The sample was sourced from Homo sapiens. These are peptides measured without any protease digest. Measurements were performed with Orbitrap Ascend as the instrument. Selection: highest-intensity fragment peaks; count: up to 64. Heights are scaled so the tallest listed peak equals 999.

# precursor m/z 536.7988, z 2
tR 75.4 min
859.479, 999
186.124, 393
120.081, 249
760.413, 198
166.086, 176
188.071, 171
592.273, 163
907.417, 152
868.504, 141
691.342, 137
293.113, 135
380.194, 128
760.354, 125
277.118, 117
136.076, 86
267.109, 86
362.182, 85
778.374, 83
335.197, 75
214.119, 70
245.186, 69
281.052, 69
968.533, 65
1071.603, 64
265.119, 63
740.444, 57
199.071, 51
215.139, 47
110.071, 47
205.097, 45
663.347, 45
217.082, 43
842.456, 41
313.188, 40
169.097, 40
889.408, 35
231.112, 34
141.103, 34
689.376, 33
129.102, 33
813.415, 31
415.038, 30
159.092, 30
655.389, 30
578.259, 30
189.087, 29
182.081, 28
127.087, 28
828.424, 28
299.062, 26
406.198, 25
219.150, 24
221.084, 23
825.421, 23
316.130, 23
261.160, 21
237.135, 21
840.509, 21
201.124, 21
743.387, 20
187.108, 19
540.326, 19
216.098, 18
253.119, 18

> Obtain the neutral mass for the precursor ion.
Subtract 1.00728 from the m/z and multiply the result by 2: 1071.583 Da.

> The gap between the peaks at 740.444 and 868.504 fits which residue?
The match is glutamine (Q): gap 128.060, residue mass 128.059.

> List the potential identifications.
NVVARISQW (99%)

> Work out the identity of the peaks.
y1 = 205.097; y5 = 689.376; y6 = 760.413; y7 = 859.479; b2 = 214.119; b3 = 313.188; b5 = 540.326; b7 = 740.444; b8 = 868.504; y2-NH3 = 316.130; y6-NH3 = 743.387; y7-NH3 = 842.456; a2 = 186.124; a8 = 840.509; W immonium = 159.092

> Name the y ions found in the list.
y1, y5, y6 and y7.

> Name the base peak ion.
The ion at m/z 859.479 is y7, corresponding to the last 7 residues (VARISQW), charge 1+.